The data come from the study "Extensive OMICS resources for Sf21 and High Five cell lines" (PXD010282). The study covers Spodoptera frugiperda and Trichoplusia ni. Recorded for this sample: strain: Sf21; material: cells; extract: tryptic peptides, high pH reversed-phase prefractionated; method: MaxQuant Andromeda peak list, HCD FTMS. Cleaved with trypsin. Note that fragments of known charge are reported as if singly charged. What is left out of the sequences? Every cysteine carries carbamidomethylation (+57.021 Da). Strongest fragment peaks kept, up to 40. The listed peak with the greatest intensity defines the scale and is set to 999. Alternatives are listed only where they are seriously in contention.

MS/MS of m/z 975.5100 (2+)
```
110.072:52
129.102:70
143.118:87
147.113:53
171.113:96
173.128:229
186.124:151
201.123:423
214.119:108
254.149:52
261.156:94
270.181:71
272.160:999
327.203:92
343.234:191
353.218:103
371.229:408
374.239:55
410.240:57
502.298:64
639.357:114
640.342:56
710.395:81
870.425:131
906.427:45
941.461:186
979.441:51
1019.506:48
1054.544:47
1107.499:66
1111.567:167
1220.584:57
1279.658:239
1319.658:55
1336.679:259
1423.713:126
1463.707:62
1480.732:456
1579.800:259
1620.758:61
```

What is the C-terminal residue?
K, that is, lysine.

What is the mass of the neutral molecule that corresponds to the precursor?
With 1.00728 as the proton mass, (m/z − 1.00728) × 2 = 1949.005 Da.

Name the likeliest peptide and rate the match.
TVAVVGSGPAGLACAHQLNK
Match probability: 0.99

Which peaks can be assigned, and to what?
| m/z | ion |
|---|---|
| 272.160 | b3 |
| 1480.732 | y15 |
| 201.123 | b2 |
| 371.229 | b4 |
| 1579.800 | y16 |
| 1336.679 | y13 |
| 1279.658 | y12 |
| 173.128 | a2 |
| 343.234 | a4 |
| 941.461 | y8 |
| 1111.567 | y10 |
| 870.425 | y7 |
| 1423.713 | y14 |
| 639.357 | y5 |
| 353.218 | b4-H2O |
| 171.113 | int. VA |
| 261.156 | y2 |
| 327.203 | int. AVVG |
| 143.118 | int. VA-CO |
| 710.395 | y6 |
| 270.181 | int. VAV |
| 129.102 | y1-H2O |
| 502.298 | y4 |
| 1463.707 | y15-NH3 |
| 410.240 | int. PAGLA |
| 1319.658 | y13-NH3 |
| 374.239 | y3 |
| 147.113 | y1 |
| 110.072 | imm(H) |
| 254.149 | b3-H2O |
| 1054.544 | y9 |